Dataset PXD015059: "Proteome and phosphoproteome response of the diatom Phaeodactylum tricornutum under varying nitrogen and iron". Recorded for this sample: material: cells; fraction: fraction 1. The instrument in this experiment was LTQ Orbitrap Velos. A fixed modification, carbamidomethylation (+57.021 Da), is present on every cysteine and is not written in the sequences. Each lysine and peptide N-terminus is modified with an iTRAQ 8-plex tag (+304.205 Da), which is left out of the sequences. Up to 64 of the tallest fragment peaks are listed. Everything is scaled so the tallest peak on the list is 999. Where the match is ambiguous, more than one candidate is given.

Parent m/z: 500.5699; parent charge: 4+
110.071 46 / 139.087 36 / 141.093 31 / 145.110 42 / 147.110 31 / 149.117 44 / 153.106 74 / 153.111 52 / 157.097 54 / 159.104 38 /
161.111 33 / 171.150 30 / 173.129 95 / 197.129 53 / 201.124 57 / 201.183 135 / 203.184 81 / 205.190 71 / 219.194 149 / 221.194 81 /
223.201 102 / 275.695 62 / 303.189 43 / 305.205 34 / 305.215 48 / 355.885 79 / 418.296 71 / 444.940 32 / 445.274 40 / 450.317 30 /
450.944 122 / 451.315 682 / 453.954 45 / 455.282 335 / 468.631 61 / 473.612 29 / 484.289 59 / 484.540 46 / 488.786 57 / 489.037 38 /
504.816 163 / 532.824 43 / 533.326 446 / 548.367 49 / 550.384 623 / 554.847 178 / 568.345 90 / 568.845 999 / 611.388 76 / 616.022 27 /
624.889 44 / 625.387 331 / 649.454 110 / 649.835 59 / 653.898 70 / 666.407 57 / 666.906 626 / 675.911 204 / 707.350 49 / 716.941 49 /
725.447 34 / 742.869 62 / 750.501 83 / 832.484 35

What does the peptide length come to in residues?
A total of 11 residues.

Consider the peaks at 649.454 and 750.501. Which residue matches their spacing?
Peak-to-peak difference 101.047; matches threonine (T), residue mass 101.048.

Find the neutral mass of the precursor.
Mass (neutral) 1998.250 Da, computed as (m/z − 1.00728) × 4.

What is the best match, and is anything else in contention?
1) GKDVGAITVVK, 99%

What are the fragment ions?
VG internal 157.097
TV-CO internal 173.129
TV internal 201.124
y2^2 275.695
tag ion 305.215
y1 451.315
b3^2 455.282
b4^2 504.816
b5^2 533.326
y2 550.384
b6^2 568.845
b7^2 625.387
y3 649.454
b8-H2O^2 666.906
b8^2 675.911
b9^2 725.447
y4 750.501

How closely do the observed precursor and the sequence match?
Theoretical m/z 500.5724; mass error -5.0 ppm.